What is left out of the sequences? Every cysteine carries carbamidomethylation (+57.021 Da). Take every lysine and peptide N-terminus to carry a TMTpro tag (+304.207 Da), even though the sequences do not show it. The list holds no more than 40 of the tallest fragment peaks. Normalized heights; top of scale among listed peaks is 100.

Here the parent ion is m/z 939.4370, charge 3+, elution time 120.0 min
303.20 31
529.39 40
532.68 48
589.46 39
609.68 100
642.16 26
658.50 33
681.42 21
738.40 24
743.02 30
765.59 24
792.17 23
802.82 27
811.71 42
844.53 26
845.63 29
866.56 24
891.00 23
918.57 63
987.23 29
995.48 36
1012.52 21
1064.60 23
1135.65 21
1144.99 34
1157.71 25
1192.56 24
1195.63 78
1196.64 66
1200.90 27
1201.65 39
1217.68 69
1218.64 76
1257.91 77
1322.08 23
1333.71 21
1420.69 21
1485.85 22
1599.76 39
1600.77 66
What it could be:
- GW(diox)TGQESLSDSDPEM(ox)WELLQR (strong, 85%)
Modifications: dioxidation on W2 and oxidation on M15
Elemental formula: C114[13C]7H183N29[15N]2O44S
Theoretical neutral mass: 2815.2931 Da
Mass error: -1.4 ppm
Neutral mass: 2815.289 Da
Marked peaks: 303.20 -> y(2), 529.39 -> y(4), 658.50 -> y(5), 844.53 -> y(6), 1217.68 -> y(9), 811.71 -> y(13)^2+, 681.42 -> b(3), 738.40 -> b(4), 866.56 -> b(5), 995.48 -> b(6), 1195.63 -> b(8), 743.02 -> b(11)^2+, 1599.76 -> b(12), 987.23 -> b(15)^2+, 1200.90 -> b(18)^2+, 1257.91 -> b(19)^2+, 1322.08 -> b(20)^2+, 1064.60 -> b(7)-H2O, 1135.65 -> b(17)-H2O^2+, 802.82 -> y(13)-NH3^2+ or y(13)-H2O^2+, 1196.64 -> b(8) M+1

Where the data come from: Taxon: Homo sapiens. Proteome integral solubility alteration (PISA) thermal stability assays were used to find proteins whose thermostability changes with calcium, across human cell lysate, yeast lysate and mouse mitochondria. In these runs, HEK293T lysates treated with EGTA, calcium, magnesium or calcium plus magnesium were heated over a 42-62 °C gradient, and the soluble fractions were TMTpro-multiplexed and fractionated. The enzyme used for digestion was trypsin. The spectra come from Orbitrap Eclipse, and fragmentation was by CID. Low-resolution MS/MS; allow 0.5 m/z on fragment masses.